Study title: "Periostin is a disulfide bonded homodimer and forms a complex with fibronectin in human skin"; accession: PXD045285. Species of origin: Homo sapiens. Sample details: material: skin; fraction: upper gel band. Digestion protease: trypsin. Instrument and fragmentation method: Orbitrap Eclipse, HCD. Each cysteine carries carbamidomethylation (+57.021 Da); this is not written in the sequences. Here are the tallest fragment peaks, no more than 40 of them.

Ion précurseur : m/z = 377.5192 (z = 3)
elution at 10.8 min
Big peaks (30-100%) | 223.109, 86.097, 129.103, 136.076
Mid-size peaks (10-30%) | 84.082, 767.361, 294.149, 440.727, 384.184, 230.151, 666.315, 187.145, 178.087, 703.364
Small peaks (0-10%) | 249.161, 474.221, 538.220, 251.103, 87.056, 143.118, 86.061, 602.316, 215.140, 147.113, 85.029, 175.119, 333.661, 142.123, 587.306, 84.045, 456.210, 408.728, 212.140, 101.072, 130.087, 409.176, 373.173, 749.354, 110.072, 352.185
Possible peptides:
1) SYITKEDM(ox)K (99%)
Mods: oxidation on M8
Formula: C48H79N11O18S
Explained intensity: 86%
Bonds covered: 7 of 8
Protein: Spectrin alpha chain, erythrocytic 1 (SPTA1, P02549)
Position in protein: 2369-2377
Measured neutral mass: 1129.536 Da
Fragment ions: 84.045 imm. E-H2O | 84.082 imm. K-NH3 | 86.097 imm. L/I | 129.103 y1-H2O | 130.087 y1-NH3 | 136.076 imm. Y | 147.113 y1 | 187.145 int. IT-CO | 215.140 int. IT | 223.109 a2 | 230.151 y2-CH4SO | 251.103 b2 | 294.149 y2 | 333.661 y5²⁺ | 352.185 y6-CH4SO²⁺ | 373.173 int. KED | 384.184 y6²⁺ | 408.728 y7-CH4SO²⁺ | 409.176 y3 | 440.727 y7²⁺ | 474.221 y4-CH4SO | 538.220 y4 | 602.316 y5-CH4SO | 666.315 y5 | 703.364 y6-CH4SO | 749.354 y6-H2O | 767.361 y6